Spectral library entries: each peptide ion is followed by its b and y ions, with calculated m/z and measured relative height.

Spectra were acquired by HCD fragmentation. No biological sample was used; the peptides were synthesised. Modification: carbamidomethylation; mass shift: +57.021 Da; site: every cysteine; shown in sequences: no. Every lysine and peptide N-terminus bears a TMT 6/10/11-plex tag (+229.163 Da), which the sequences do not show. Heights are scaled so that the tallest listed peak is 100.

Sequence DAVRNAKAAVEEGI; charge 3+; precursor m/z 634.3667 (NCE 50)
> 416.234(100%) (b2)
> 345.197(94%) (b1)
> 515.303(76%) (b3)
> 132.102(63%) (y1)
> 189.123(50%) (y2)
> 856.484(31%) (b6)
> 336.206(22%) (b4²⁺)
> 393.227(20%) (b5²⁺)
> 642.893(16%) (b8²⁺)
> 678.412(16%) (b9²⁺)
> 607.375(12%) (b7²⁺)
> 671.404(10%) (b4)
> 428.746(6%) (b6²⁺)

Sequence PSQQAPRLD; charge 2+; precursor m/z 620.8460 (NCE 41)
> 670.372(100%) (b4)
> 741.409(85%) (b5)
> 542.314(58%) (b3)
> 497.785(57%) (b7²⁺)
> 500.283(39%) (y4)
> 414.255(24%) (b2)
> 914.469(22%) (y8)
> 571.320(20%) (y5)
> 699.378(14%) (y6)
> 838.462(14%) (b6)
> 827.437(9%) (y7)
> 247.129(7%) (y2)
> 403.230(3%) (y3)
> 327.223(2%) (b1)

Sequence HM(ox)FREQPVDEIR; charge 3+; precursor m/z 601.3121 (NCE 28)
> 288.203(100%) (y2)
> 757.867(78%) (b10²⁺)
> 693.345(47%) (b9²⁺)
> 417.246(28%) (y3)
> 175.119(19%) (y1)
> 814.409(13%) (b11²⁺)
> 728.394(11%) (y6)
> 537.771(8%) (b6²⁺)
> 571.302(8%) (y9²⁺)
> 473.742(5%) (b5²⁺)
> 635.832(5%) (b8²⁺)
> 367.229(4%) (b1)
> 409.221(4%) (b4²⁺)
> 364.701(3%) (y6²⁺)
> 532.273(3%) (y4)
> 644.836(3%) (y10²⁺)
> 985.495(3%) (y8)
> 718.354(2%) (y11²⁺)
> 856.452(2%) (y7)

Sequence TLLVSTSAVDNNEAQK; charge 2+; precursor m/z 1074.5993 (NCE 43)
> 444.302(100%) (b2)
> 557.386(82%) (b3)
> 331.218(77%) (b1)
> 376.276(44%) (y1)
> 656.454(37%) (b4)
> 575.371(20%) (y3)
> 504.334(19%) (y2)
> 743.486(15%) (b5)
> 932.500(9%) (y6)
> 931.566(7%) (b7)
> 704.414(6%) (y4)
> 1047.527(6%) (y7)
> 818.457(4%) (y5)
> 844.534(4%) (b6)
> 1216.699(4%) (b10)
> 1002.603(3%) (b8)

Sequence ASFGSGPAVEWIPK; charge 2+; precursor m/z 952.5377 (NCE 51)
> 301.207(100%) (b1)
> 388.239(92%) (b2)
> 736.383(62%) (b6)
> 473.328(57%) (y2)
> 376.276(43%) (y1)
> 592.329(36%) (b4)
> 535.308(32%) (b3)
> 679.361(31%) (b5)
> 536.324(15%) (y7²⁺)
> 904.473(15%) (b8)
> 833.435(7%) (b7)
> 1003.541(2%) (b9)
> 586.413(1%) (y3)

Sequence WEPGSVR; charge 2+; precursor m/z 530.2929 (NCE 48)
> 175.119(100%) (y1)
> 515.294(63%) (y5)
> 545.292(44%) (b2)
> 416.250(28%) (b1)
> 699.366(13%) (b4)
> 274.187(10%) (y2)
> 786.398(6%) (b5)
> 644.336(4%) (y6)
> 361.219(3%) (y3)
> 418.241(3%) (y4)
> 642.345(3%) (b3)